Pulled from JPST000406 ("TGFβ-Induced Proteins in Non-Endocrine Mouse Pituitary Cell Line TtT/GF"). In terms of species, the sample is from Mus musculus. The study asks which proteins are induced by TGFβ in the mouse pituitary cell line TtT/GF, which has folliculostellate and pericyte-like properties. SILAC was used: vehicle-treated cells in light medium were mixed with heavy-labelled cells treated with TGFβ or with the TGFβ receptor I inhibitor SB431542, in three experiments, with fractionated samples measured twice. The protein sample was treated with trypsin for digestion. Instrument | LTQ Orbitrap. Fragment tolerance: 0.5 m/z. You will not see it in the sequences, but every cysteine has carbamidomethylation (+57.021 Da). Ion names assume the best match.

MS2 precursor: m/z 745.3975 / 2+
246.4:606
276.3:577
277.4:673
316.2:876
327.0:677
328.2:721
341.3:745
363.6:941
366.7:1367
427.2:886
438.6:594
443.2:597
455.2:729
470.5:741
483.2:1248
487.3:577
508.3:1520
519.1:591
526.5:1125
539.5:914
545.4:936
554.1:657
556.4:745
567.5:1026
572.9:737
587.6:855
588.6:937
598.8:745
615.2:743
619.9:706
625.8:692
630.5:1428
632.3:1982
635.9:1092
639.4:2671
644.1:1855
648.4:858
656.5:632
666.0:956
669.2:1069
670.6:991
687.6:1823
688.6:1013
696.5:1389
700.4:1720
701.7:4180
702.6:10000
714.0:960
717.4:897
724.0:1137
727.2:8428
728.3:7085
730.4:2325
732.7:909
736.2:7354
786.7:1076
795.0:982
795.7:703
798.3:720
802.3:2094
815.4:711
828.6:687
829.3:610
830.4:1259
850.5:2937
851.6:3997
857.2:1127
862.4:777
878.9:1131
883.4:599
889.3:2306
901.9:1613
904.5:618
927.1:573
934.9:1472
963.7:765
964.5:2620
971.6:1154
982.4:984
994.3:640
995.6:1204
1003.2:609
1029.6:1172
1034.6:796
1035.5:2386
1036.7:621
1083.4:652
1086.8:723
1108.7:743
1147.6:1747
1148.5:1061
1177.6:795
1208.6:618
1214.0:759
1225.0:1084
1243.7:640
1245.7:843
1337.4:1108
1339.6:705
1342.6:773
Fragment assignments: 427.2 is a4 | 455.2 is b4 | 508.3 is b5-H2O | 526.5 is b5 | 639.4 is b6 | 736.2 is p-H2O 2+ | 802.3 is b7 | 851.6 is y6 | 964.5 is y7 | 1035.5 is y8 | 1208.6 is b10 | 1342.6 is y11-H2O
Best candidate: ELVLALYDYQEK[+6.0201], 99%
Modified residues: a heavy SILAC label on K12
Elemental formula: C63[13C]6H106N14O22
Intensity explained: 19%
Cleavages seen: 5 of 11
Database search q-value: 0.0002
Source protein: Spectrin alpha chain, non-erythrocytic 1 (Sptan1, P16546)
Position in protein: 970-981
Species: Mus musculus
Measured neutral mass: 1488.780 Da